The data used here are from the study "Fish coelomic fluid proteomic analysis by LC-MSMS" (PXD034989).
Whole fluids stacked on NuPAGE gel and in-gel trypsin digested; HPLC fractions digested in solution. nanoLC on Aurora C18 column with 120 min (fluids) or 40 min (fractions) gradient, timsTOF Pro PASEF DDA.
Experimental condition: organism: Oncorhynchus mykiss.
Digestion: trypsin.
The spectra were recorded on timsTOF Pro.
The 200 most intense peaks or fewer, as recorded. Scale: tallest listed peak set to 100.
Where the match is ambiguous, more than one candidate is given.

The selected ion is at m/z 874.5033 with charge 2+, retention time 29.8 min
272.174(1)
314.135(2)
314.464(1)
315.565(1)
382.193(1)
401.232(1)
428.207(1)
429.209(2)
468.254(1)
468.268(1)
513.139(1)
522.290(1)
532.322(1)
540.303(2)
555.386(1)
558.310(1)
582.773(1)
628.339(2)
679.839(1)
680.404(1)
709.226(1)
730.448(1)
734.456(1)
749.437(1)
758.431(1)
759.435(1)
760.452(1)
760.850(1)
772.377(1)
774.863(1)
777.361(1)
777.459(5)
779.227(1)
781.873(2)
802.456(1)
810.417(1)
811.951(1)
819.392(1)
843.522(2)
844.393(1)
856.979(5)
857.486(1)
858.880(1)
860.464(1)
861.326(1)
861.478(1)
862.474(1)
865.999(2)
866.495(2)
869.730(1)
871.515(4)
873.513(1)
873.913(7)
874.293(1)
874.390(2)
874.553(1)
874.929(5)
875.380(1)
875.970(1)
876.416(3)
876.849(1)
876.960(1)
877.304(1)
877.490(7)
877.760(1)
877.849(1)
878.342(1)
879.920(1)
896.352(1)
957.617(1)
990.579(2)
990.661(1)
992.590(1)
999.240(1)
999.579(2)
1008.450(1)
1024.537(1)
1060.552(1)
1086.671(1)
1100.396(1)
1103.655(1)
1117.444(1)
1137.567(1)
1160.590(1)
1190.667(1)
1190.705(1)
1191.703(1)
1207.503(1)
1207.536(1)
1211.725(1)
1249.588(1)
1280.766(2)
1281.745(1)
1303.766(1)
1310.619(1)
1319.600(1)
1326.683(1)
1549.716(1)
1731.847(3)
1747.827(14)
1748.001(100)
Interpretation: GHHILSLIQPIAPHSK
Posterior probability: 90%
Modifications: none
Calculated mass: 1746.9893 Da
Share of listed intensity explained: 57%
Backbone bonds with an ion: 8 of 15
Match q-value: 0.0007
Observed mass: 1746.992 Da
Fragment annotation: [(1748.001, "p"), (877.490, "y8"), (777.459, "y14++"), (871.515, "b8"), (865.999, "p-NH3++"), (314.135, "b3-H2O"), (1280.766, "b12"), (866.495, "p-NH3++ isotope"), (999.579, "b9"), (843.522, "a8"), (540.303, "b5-H2O"), (990.579, "y9"), (749.437, "y7"), (860.464, "y8-NH3"), (468.254, "y4"), (1190.705, "y11"), (558.310, "b5"), (680.404, "b13-H2O++"), (1303.766, "y12"), (1103.655, "y10"), (1191.703, "y11 isotope"), (758.431, "b7")]